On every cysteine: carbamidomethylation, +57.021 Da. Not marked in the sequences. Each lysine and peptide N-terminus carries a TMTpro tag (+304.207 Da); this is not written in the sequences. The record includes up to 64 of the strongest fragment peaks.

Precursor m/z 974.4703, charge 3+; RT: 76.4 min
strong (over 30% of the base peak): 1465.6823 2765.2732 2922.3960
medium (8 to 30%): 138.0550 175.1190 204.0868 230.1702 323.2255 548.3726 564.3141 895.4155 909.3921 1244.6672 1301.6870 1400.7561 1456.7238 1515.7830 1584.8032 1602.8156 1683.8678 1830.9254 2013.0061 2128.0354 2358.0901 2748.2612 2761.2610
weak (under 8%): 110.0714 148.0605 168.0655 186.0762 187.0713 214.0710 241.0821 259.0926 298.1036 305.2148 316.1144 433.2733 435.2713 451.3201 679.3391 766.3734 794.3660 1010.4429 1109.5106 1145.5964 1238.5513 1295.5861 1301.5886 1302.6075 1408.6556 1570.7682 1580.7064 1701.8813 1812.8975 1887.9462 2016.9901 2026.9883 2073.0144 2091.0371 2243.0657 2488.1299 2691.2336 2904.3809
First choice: QMDDDKDGGIEVDESDEFIR
Chance of being right: 99%
Modifications: only the fixed ones | Formula: C110[13C]14H195N27[15N]4O47S | Precursor mass error: -0.1 ppm | Intensity explained: 33% | Backbone bonds with an ion: 18 of 19 | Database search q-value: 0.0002 | Source protein: Stromal interaction molecule 2 (Stim2, A0A8I6A6S4) | Position in protein: 144-163 | Protein's organism: Rattus norvegicus | Precursor neutral mass: 2920.389 Da
Peak labels:
175.1190,y1
435.2713,y3
766.3734,y6
895.4155,y7
1010.4429,y8
1109.5106,y9
1238.5513,y10
1408.6556,y12
1465.6823,y13
1580.7064,y14
2013.0061,y15
2128.0354,y16
433.2733,b1
564.3141,b2
679.3391,b3
794.3660,b4
909.3921,b5
1456.7238,b7
1570.7682,b9
1812.8975,b11
2026.9883,b13
2243.0657,b15
2358.0901,b16
305.2148,tag ion

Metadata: Derived from Rattus norvegicus. Digest: trypsin. Instrument = Q Exactive HF.